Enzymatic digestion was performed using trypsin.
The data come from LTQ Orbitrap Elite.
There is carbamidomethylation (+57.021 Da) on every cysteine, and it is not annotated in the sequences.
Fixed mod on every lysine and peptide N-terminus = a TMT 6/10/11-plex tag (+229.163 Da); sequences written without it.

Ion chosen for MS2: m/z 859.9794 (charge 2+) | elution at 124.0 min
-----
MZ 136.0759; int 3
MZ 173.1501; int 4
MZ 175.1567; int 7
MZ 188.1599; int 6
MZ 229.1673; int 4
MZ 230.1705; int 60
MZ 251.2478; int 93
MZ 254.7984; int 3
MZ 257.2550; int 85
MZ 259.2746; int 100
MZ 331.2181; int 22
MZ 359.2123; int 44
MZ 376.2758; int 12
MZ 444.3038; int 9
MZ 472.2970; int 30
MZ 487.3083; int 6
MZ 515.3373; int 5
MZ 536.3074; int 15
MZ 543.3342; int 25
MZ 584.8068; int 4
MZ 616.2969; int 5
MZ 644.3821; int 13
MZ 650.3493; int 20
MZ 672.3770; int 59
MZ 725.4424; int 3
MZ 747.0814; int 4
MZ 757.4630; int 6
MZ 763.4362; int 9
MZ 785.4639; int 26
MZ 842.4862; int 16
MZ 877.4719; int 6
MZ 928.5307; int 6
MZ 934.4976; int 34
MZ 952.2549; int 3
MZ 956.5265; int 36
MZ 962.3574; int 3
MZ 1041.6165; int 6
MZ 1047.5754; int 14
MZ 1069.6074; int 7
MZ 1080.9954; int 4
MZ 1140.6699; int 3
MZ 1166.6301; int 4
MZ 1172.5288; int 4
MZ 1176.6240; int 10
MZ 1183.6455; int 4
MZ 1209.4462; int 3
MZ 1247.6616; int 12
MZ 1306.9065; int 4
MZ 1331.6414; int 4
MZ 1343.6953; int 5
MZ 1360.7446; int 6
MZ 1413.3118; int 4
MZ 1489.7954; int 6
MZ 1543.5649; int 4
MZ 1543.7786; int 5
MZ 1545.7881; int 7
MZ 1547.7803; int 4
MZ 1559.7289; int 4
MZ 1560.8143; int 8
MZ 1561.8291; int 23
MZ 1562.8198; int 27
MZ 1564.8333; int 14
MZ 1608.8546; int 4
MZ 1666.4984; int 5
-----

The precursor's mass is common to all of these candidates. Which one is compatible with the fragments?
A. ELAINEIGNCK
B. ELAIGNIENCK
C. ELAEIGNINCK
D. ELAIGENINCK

The answer is C.

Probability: 0.99
Fragment ions:
mz,ion
376.2758,y(1)
536.3074,y(2)
650.3493,y(3)
763.4362,y(4)
877.4719,y(5)
934.4976,y(6)
1047.5754,y(7)
1176.6240,y(8)
1247.6616,y(9)
1360.7446,y(10)
359.2123,b(1)
472.2970,b(2)
543.3342,b(3)
672.3770,b(4)
785.4639,b(5)
842.4862,b(6)
956.5265,b(7)
1069.6074,b(8)
1183.6455,b(9)
1343.6953,b(10)
1166.6301,b(9)-NH3
331.2181,a(1)
444.3038,a(2)
515.3373,a(3)
644.3821,a(4)
757.4630,a(5)
928.5307,a(7)
1041.6165,a(8)
230.1705,whole tag